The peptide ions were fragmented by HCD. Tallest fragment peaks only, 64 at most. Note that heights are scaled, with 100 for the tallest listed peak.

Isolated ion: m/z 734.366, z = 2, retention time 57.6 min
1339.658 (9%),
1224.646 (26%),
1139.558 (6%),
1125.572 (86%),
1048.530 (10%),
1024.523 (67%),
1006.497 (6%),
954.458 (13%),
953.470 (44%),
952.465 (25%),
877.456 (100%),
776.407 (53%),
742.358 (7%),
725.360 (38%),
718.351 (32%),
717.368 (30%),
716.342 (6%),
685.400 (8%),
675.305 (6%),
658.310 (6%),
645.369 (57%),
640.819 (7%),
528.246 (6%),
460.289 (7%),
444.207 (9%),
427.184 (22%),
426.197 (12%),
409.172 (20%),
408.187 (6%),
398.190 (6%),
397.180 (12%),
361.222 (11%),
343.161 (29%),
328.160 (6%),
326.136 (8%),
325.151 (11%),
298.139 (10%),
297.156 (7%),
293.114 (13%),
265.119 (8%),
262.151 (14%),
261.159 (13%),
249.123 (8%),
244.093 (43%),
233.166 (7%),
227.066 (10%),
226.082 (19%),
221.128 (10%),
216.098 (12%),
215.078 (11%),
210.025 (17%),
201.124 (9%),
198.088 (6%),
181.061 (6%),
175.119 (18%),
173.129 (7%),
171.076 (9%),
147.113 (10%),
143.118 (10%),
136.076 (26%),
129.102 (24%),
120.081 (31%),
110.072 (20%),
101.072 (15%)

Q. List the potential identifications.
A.
- QDVTFTMGQVVSR, confident, 99%

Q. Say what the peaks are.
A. y8 877.46, y10 1125.57, y9 1024.52, y6 645.37, y7 776.41, b2 244.09, p-H2O 2+ 725.36, F immonium 120.08, b3 343.16, y11 1224.65, b4-NH3 427.18, b2-H2O 226.08, y1 175.12, a1 101.07, y2 262.15, b4-H2O 426.20, a2 216.10, b3-H2O 325.15, y3 361.22, int TF-CO 221.13, b2-NH3 227.07, int VT 201.12, b4 444.21, y12 1339.66, b3-NH3 326.14, int TF 249.12, y4 460.29, int VT-CO 173.13, b6-NH3 675.31